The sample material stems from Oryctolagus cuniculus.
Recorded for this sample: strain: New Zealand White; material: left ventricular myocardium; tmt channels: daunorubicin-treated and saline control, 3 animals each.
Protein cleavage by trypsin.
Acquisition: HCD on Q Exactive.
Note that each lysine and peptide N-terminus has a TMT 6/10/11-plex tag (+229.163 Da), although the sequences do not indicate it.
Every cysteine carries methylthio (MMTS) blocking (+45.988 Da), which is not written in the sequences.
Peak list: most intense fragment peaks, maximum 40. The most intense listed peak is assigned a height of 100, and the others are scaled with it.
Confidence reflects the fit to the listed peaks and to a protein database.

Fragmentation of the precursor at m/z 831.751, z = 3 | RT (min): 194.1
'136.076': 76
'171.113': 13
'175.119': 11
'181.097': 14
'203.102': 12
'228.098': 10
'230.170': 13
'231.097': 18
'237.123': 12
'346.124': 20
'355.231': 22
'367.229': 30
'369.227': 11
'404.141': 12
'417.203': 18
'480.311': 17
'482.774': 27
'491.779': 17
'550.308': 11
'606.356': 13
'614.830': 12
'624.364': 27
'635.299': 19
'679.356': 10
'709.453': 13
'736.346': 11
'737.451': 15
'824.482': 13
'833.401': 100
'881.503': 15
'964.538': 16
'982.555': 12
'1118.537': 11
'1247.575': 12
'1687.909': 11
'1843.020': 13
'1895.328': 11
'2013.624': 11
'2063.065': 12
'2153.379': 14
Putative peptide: HLGSISGTYTEDAVPTLTPCR
P(correct): 99%
Other candidates: -
Mods: only the fixed ones | Explained intensity: 81% | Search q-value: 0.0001 | Source protein: Cytochrome b-c1 complex subunit 1, mitochondrial (UQCRC1, A0A5F9DIE5) | Position in protein: 249-269 | Taxon: Oryctolagus cuniculus | Stretches of unproven order: G3-S4, Y9-T10, D12-V14, L17-C20
Peak assignments: 136.08 -> Imm-Y | 171.11 -> internal LG | 175.12 -> y1 | 203.10 -> internal TE-CO | 230.17 -> tag ion | 231.10 -> internal TE | 346.12 -> internal TED | 367.23 -> b1 | 369.23 -> b5++ | 404.14 -> y3-NH3 | 417.20 -> y7++ | 480.31 -> b2 | 482.77 -> b8-H2O++ | 491.78 -> b8++ | 606.36 -> b4-H2O | 614.83 -> b10-H2O++ | 624.36 -> b4 | 635.30 -> y5 | 679.36 -> b11-H2O++ | 709.45 -> a5 | 736.35 -> y6 | 737.45 -> b5 | 824.48 -> b6 | 833.40 -> y7 | 881.50 -> b7 | 964.54 -> b8-H2O | 982.56 -> b8 | 1118.54 -> y10 | 1247.58 -> y11